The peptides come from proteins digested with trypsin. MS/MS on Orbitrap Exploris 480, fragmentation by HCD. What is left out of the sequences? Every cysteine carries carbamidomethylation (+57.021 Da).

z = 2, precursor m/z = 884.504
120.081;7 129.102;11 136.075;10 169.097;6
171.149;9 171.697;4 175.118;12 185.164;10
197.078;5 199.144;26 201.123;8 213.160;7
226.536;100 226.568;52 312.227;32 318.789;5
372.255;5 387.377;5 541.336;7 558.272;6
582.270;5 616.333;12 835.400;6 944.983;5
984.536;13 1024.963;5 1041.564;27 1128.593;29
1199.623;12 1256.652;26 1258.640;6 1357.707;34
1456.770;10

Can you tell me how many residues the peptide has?
It has 19 residues.

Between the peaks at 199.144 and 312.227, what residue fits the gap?
Difference 113.083, in line with leucine or isoleucine (L/I) (residue mass 113.084).

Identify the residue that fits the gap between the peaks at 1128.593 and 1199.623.
Delta = 71.030; match: alanine (A) (residue mass 71.037).

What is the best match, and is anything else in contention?
VVIVTGASGPTGIGIEAAR
Match confidence: secure, 99%

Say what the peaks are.
171.149  a2
175.118  y1
185.164  int VI-28
199.144  b2
201.123  int VT
213.160  int VI
312.227  b3
616.333  y6
984.536  y10
1041.564  y11
1128.593  y12
1199.623  y13
1256.652  y14
1357.707  y15
1456.770  y16

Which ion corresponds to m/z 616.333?
The ion at m/z 616.333 is y6, corresponding to the last 6 residues (GIEAAR), charge 1+.